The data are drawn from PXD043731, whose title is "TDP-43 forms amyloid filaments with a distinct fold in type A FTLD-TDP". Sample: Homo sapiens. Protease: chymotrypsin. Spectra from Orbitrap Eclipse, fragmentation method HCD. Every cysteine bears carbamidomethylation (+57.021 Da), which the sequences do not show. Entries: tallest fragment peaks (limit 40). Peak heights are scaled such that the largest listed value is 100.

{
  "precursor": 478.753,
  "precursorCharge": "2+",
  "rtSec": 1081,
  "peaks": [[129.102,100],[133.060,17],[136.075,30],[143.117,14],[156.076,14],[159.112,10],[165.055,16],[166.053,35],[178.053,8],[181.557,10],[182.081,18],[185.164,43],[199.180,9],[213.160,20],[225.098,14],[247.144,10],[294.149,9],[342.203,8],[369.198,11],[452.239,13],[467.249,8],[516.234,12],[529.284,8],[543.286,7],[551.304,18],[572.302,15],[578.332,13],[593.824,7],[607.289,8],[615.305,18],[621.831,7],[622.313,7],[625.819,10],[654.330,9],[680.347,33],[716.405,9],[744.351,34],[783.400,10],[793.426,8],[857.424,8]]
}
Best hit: VLEVM(ox)GRH
How sure: 99%
Modified residues: oxidation on M5 | Molecular formula: C40H69N13O12S | Intensity explained: 36% | Bonds covered: 6 of 7 | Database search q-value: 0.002
Peak identities: y1 at 156.076, a2 at 185.164, b2 at 213.160, b3 at 342.203, y3 at 369.198, y4-CH4SO at 452.239, y4 at 516.234, y5-CH4SO at 551.304, y5 at 615.305, y6-CH4SO at 680.347, y6 at 744.351, y7-CH4SO at 793.426, y7 at 857.424